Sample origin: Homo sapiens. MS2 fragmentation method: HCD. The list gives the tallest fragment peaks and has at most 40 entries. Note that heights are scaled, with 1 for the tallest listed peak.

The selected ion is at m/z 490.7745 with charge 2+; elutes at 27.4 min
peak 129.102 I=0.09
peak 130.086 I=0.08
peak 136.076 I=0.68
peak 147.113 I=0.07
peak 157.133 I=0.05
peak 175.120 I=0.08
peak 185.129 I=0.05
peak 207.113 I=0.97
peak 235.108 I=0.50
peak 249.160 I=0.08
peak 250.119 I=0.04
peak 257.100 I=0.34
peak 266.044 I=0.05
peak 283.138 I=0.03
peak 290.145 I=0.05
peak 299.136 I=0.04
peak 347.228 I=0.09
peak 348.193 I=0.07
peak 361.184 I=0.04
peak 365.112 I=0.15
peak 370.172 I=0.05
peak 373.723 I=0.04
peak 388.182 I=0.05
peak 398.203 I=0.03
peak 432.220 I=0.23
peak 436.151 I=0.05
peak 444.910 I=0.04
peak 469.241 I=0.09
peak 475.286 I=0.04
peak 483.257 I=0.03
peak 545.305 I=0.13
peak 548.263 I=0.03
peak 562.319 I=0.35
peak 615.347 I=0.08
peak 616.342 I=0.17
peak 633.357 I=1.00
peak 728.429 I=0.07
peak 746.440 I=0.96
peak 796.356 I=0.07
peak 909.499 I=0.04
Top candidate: AYIASQTVK - 0.99
Modifications: none
Chemical formula: C44H73N11O14
Calculated monoisotopic mass: 979.5338 Da
Bonds covered: 7 of 8
Protein: Proteasome subunit beta type-5 (PSMB5, P28074)
Identified fragments: [(633.36, "y6"), (207.11, "a2"), (746.44, "y7"), (136.08, "imm. Y"), (235.11, "b2"), (562.32, "y5"), (129.10, "y1-H2O"), (347.23, "y3"), (130.09, "y1-NH3"), (615.35, "y6-H2O"), (728.43, "y7-H2O"), (348.19, "b3"), (147.11, "y1"), (388.18, "int(ASQT)"), (185.13, "int(IA)"), (157.13, "int(IA-CO)"), (475.29, "y4"), (373.72, "y7^2+"), (909.50, "y8")]